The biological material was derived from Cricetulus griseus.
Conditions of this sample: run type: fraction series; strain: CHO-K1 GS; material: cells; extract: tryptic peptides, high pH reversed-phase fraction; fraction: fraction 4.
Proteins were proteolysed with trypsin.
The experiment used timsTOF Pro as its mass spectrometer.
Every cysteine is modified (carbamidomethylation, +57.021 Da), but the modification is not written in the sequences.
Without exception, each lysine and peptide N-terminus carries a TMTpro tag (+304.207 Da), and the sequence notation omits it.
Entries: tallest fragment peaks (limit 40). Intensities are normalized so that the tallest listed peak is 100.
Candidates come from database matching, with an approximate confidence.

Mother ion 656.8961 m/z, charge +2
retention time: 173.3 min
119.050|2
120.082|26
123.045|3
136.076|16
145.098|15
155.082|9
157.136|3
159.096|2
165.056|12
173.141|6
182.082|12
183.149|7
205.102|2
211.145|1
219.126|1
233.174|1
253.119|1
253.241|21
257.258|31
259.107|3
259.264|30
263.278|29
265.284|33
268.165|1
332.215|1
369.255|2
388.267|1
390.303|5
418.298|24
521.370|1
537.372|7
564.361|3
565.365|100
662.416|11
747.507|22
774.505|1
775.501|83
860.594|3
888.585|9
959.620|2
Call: LFPLLATAY
Confidence in the match: 99%
Mods: only the fixed ones
Mass error: +1.0 ppm
Backbone bonds with an ion: 8 of 8
Observed mass: 1311.778 Da
Matched peaks: y1 182.082, y2 253.119, b1 418.298, b2 565.365, b3 662.416, b4 775.501, b5 888.585, b6 959.620, a1 390.303, a2 537.372, a4 747.507, a5 860.594, PL-28 internal 183.149, PL internal 211.145, imm(F) 120.082, imm(Y) 136.076